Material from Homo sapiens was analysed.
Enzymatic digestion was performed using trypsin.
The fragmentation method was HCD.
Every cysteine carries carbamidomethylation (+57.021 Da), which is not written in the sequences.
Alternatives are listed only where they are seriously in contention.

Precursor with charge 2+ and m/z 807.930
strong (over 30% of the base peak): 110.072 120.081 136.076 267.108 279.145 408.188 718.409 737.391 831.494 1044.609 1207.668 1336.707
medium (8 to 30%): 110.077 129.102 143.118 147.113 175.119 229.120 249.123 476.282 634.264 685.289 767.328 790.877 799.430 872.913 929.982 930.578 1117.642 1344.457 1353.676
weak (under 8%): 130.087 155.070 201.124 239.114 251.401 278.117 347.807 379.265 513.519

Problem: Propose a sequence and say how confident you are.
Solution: [+42.0106]-VHEYNVLLETLSR
Conf.: very high, 99%

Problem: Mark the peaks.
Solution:
110.072: Imm-H
136.076: Imm-Y
175.119: y1
201.124: LS internal
239.114: HE-CO internal
267.108: HE internal
279.145: b2
408.188: b3
476.282: y4
685.289: b5
718.409: y6
737.391: y12++
767.328: b6-NH3
831.494: y7
1044.609: y9
1207.668: y10
1336.707: y11

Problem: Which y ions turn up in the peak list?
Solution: y1, y4, y6, y7, y9, y10, y11 and y12.

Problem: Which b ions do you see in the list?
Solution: b2, b3 and b5.

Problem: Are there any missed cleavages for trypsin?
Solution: None.